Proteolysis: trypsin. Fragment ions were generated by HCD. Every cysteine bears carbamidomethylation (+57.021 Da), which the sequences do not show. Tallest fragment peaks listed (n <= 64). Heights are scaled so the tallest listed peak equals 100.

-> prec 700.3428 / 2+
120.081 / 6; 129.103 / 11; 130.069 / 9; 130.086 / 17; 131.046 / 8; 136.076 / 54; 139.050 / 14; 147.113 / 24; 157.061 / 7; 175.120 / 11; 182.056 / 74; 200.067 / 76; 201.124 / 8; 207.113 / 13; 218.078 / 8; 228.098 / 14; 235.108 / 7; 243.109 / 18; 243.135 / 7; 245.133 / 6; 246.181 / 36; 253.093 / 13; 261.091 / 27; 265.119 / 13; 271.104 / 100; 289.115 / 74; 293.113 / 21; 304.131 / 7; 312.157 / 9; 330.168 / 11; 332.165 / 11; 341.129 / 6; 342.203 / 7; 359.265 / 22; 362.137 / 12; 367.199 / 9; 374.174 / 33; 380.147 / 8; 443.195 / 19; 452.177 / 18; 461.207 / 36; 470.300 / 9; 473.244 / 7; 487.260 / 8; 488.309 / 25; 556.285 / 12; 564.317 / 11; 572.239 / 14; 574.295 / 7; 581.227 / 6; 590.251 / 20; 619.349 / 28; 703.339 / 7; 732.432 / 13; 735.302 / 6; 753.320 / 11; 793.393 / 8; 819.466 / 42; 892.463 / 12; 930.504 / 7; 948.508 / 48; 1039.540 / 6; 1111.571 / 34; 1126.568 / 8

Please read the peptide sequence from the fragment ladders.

Precursor m/z 700.3428 at 2+ works out to 1398.671 Da neutral mass.

Reading the y ions from the C-terminus, with water plus a proton (19.018) as the start:
y1 147.113: +128.095 = K
y2 246.181: +99.068 = V
y3 359.265: +113.084 = L/I
y4 488.309: +129.044 = E
y5 619.349: +131.040 = M
y6 732.432: +113.083 = L/I
y7 819.466: +87.034 = S
y8 948.508: +129.042 = E
y9 1111.571: +163.063 = Y
Gap between the last y ion and the whole peptide (MH+): 288.11 = possibly C(+57.02) + K, or C(+57.02) + Q

b ions read from the N-terminal end; the starting point is a proton (1.007):
b1 131.046: +130.039 = S with the terminal +43.01
b2 218.078: +87.032 = S
b3 289.115: +71.037 = A
b4 452.177: +163.062 = Y
b5 581.227: +129.050 = E

The sequence assigned to this spectrum is [+43.0058]-SSAYESLMEIVK, and its computed mass is 1398.670 Da. The masses do not tell L from I, so that choice is not read from the ladders.

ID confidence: confident
Interpreted peaks: 147.113 [y1 +K], 246.181 [y2 +V], 359.265 [y3 +I], 488.309 [y4 +E], 619.349 [y5 +M], 732.432 [y6 +L], 819.466 [y7 +S], 948.508 [y8 +E], 1111.571 [y9 +Y], 556.285 [y9++], 131.046 [b1 +[+43.0058]-S], 218.078 [b2 +S], 289.115 [b3 +A], 452.177 [b4 +Y], 581.227 [b5 +E], 129.103 [y1-H2O], 130.086 [y1-NH3], 470.300 [y4-H2O], 930.504 [y8-H2O], 200.067 [b2-H2O], 271.104 [b3-H2O], 201.124 [internal-SL], 207.113 [internal-AY-CO], 235.108 [internal-AY], 243.135 [internal-EI], 245.133 [internal-LM], 261.091 [internal-ME], 265.119 [internal-YE-CO], 293.113 [internal-YE], 312.157 [internal-ESL-H2O], 330.168 [internal-ESL], 332.165 [internal-SLM], 342.203 [internal-EIV], 362.137 [internal-YES-H2O], 374.174 [internal-LME], 380.147 [internal-YES], 461.207 [internal-ESLM], 473.244 [internal-MEIV], 487.260 [internal-LMEI], 136.076 [imm(Y)]